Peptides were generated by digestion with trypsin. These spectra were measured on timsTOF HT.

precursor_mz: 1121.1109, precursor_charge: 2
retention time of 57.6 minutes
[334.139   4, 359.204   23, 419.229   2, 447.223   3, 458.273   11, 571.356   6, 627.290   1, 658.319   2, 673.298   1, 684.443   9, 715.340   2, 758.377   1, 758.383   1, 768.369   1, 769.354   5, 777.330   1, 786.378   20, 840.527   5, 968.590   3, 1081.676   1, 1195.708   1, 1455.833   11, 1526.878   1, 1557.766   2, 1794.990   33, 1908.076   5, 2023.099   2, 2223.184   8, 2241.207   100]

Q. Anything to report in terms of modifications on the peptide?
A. Negative.

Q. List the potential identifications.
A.
- AFDLPNGAPYNLQGVIIVPSR	0.99

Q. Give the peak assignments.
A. 359.204 = y3 +PSR, 458.273 = y4 +V, 571.356 = y5 +I, 684.443 = y6 +I, 840.527 = y8 +GV, 968.590 = y9 +Q, 1081.676 = y10 +L, 1195.708 = y11 +N, 1455.833 = y13 +PY, 1526.878 = y14 +A, 1794.990 = y17 +PNG, 1908.076 = y18 +L, 2023.099 = y19 +D, 334.139 = b3 +AFD, 447.223 = b4 +L, 658.319 = b6 +PN, 715.340 = b7 +G, 786.378 = b8 +A, 1557.766 = b15, 768.369 = b8-H2O, 769.354 = b8-NH3, 419.229 = a4, 758.383 = a8, 2241.207 = prec